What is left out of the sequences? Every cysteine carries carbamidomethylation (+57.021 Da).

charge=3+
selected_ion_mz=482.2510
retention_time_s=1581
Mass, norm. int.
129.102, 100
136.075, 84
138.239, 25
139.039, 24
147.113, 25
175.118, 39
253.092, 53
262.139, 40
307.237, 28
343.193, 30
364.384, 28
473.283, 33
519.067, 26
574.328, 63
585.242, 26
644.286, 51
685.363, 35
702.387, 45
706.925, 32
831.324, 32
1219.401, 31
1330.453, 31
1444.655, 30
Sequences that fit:
#1 IGSADEAVQTAVQR, probability 90%
Elemental formula: C59H101N19O23
Error: -0.4 ppm
Protein match: Spfh domain/band 7 family protein, putative (MSMEG_1517, A0QSL1)
Taxon: Mycolicibacterium smegmatis
Measured neutral mass: 1443.731 Da
Peak assignments: 175.12 [y1] | 473.28 [y4] | 574.33 [y5] | 644.29 [b7] | 685.36 [y6-NH3] | 702.39 [y6]

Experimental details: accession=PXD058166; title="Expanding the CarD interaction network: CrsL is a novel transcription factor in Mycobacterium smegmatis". The sample material stems from Mycolicibacterium smegmatis. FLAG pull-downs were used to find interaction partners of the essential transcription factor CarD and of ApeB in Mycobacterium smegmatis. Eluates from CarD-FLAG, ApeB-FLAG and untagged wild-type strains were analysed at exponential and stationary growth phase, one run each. Experimental condition: material: cells; genotype: wild type (untagged); time: stationary phase (24 h); medium: Middlebrook 7H9 with 0.2% glycerol and 0.05% Tween 80; extract: anti-FLAG immunoprecipitation eluate. The proteins had been digested by trypsin. Spectra from Orbitrap Fusion Lumos, fragmentation method HCD.